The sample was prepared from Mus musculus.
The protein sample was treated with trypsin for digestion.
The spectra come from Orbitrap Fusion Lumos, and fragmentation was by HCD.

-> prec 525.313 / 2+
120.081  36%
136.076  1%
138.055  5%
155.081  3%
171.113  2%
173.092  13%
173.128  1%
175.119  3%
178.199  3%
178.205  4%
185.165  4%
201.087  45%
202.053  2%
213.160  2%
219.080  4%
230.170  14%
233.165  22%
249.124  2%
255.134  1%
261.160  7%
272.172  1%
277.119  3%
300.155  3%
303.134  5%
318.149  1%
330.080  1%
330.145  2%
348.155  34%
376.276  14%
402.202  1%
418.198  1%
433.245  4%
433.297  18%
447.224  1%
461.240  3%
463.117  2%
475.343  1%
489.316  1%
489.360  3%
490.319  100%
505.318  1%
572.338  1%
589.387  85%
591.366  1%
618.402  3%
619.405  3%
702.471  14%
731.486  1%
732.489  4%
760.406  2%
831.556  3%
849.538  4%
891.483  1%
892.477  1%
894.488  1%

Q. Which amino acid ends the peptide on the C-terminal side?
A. Lysine, symbol K.

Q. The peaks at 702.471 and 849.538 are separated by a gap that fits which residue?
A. The peaks are 147.067 apart, matching phenylalanine (F) with residue mass 147.068.

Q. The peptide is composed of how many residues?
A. Residue count: 8.

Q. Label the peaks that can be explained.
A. y1 = 376.276; y2 = 433.297; y3 = 490.319; y4 = 589.387; y5 = 702.471; y6 = 849.538; b2 = 201.087; b3 = 348.155; b4 = 461.240; b3-H2O = 330.145; a2 = 173.092; a4 = 433.245; int. IV-CO = 185.165; int. IV = 213.160; int. FI-CO = 233.165; int. EF-CO = 249.124; int. FI = 261.160; int. EF = 277.119; imm(F) = 120.081; cleaved tag = 230.170

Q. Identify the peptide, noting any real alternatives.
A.
* AEFIVGGK(+229.16) - near certain, 99%

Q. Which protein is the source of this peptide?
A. Casein kinase I isoform alpha (Csnk1a1, Q8BK63), residues 9 to 16.

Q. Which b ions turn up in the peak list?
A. b2, b3 and b4.